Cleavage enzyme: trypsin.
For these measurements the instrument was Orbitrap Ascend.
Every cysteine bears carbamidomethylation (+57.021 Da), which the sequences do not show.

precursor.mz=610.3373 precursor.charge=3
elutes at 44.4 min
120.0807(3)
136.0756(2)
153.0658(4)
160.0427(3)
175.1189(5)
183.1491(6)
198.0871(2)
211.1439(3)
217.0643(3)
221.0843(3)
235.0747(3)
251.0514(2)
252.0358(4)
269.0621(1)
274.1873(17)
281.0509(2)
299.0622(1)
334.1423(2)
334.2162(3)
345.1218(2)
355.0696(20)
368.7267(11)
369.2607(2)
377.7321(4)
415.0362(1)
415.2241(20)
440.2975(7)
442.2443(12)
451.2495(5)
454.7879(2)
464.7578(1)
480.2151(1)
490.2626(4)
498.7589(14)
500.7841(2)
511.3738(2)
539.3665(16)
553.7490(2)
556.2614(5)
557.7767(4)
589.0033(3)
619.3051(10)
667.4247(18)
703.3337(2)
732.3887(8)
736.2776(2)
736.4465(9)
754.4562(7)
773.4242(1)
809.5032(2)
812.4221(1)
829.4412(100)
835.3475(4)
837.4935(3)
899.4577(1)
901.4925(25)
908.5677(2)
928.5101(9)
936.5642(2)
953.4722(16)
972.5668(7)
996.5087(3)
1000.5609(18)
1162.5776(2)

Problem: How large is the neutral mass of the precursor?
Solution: Neutral mass: 1827.990 Da; formula: (m/z − 1.00728) × 3.

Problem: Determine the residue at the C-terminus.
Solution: Arginine, R.

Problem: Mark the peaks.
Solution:
175.1189	y1 +R
274.1873	y2 +V
490.2626	y4 +TD
619.3051	y5 +E
732.3887	y6 +L
829.4412	y7 +P
415.2241	y7++
928.5101	y8 +V
464.7578	y8++
1162.5776	y10 +SM[+15.9949]
369.2607	b3 +RLV
440.2975	b4 +A
539.3665	b5 +V
667.4247	b6 +Q
334.2162	b6++
754.4562	b7 +S
377.7321	b7++
901.4925	b8 +M[+15.9949]
451.2495	b8++
1000.5609	b9 +V
500.7841	b9++
812.4221	y7-NH3
736.4465	b7-H2O
368.7267	b7-H2O++
837.4935	b8-CH4SO
442.2443	b8-H2O++
936.5642	b9-CH4SO
511.3738	a5
972.5668	a9
589.0033	prec-CH4SO+++
183.1491	internal-PL-CO
211.1439	internal-PL
217.0643	internal-SM[+15.9949]-H2O
235.0747	internal-SM[+15.9949]
334.1423	internal-SM[+15.9949]V
556.2614	internal-PLETD

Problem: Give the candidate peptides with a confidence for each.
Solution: RLVAVQSM[+15.9949]VPLETDVR - 0.99